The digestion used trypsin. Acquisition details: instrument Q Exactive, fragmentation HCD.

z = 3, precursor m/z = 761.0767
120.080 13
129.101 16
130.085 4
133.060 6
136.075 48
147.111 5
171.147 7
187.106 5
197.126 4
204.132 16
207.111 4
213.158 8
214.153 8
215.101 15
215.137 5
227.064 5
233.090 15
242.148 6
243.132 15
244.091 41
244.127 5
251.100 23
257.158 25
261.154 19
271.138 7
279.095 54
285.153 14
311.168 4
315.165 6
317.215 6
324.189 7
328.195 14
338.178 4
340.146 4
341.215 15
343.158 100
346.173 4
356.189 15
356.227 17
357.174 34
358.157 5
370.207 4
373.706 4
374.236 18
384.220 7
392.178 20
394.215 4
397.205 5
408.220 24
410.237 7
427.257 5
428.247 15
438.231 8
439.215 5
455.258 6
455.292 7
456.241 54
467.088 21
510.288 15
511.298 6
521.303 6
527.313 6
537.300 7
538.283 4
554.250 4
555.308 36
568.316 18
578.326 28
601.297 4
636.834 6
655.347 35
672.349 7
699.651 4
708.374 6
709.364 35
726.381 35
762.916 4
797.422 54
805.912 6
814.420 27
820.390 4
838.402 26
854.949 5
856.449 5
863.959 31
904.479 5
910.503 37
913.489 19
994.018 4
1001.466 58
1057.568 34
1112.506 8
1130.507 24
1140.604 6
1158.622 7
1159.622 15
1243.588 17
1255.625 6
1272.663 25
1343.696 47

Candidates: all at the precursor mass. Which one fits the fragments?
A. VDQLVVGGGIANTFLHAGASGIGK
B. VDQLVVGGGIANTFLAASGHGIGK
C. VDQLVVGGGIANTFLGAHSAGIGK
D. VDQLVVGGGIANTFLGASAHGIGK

(B)

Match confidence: 90%
Assignments:
Imm-F 120.080
y(1)-H2O 129.101
y(1)-NH3 130.085
y(1) 147.111
a(2) 187.106
y(2) 204.132
int(LV) 213.158
int(QL-CO) 214.153
b(2) 215.101
int(QL) 242.148
int(DQ) 244.091
int(VGGG) 271.138
int(GGGI) 285.153
a(3) 315.165
y(3) 317.215
int(QLV) 341.215
b(3) 343.158
int(GIAN) 356.189
y(4)-H2O 356.227
int(DQL) 357.174
y(4) 374.236
a(4) 428.247
b(4)-H2O 438.231
b(4)-NH3 439.215
b(4) 456.241
y(5) 511.298
a(5) 527.313
b(5)-H2O 537.300
b(5)-NH3 538.283
b(5) 555.308
y(6) 568.316
y(13)++ 636.834
y(7) 655.347
y(14)++ 672.349
y(8)-H2O 708.374
y(8)-NH3 709.364
y(8) 726.381
y(9) 797.422
y(18)-NH3++ 805.912
y(18)++ 814.420
y(19)-H2O++ 854.949
y(19)++ 863.959
y(20)-H2O++ 904.479
y(10) 910.503
y(20)++ 913.489
y(11) 1057.568
y(12)-H2O 1140.604
y(12) 1158.622
y(13)-NH3 1255.625
y(13) 1272.663
y(14) 1343.696